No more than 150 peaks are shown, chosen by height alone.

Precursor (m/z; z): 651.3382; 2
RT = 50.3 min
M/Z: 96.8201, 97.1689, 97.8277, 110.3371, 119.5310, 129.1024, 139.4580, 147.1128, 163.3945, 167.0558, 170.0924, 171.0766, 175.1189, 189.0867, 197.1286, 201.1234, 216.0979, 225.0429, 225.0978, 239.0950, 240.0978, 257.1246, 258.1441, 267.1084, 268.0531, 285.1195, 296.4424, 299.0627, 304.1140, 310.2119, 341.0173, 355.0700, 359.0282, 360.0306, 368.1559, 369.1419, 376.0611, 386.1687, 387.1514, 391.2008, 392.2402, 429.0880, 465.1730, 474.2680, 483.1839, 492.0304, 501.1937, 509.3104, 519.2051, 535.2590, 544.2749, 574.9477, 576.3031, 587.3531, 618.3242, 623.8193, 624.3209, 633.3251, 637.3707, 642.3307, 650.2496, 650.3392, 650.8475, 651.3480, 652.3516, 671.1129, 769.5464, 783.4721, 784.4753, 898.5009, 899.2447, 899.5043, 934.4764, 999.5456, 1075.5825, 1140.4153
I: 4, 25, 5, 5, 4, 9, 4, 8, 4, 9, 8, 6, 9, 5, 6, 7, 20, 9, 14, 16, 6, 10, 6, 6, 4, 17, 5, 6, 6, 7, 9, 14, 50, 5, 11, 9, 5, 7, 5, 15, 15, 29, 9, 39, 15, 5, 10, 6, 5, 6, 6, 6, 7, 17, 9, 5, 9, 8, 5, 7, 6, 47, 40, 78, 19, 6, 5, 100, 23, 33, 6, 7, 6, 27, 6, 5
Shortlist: {"GGTSTDPVIAQQK": "99%"}
Formula: C54H92N16O21
Monoisotopic mass: 1300.6623 Da
Intensity explained: 37%
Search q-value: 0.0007
Taxon: Drosophila melanogaster
Stretches of unproven order: G1-T3, P7-V8, A10-Q12
Labelled peaks: y1-H2O = 129.1024; y1 = 147.1128; b3 = 216.0979; y2-NH3 = 258.1441; b4-H2O = 285.1195; STD internal = 304.1140; PVI internal = 310.2119; b5-H2O = 386.1687; y7(2+) = 392.2402; y4 = 474.2680; b6-H2O = 501.1937; PVIAQ internal = 509.3104; b6 = 519.2051; y5 = 587.3531; PVIAQQ internal = 637.3707; precursor-H2O(2+) = 642.3307; y7 = 783.4721; y7+i = 784.4753; y8 = 898.5009; y8+i = 899.5043; y9 = 999.5456

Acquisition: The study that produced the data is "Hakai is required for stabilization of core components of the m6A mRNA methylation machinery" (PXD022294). The sample material stems from Drosophila melanogaster. Sample conditions: strain: S2R+; material: cells; genotype: control knockdown (lacZ dsRNA). Protein cleavage by trypsin. Measured on Q Exactive Plus (HCD).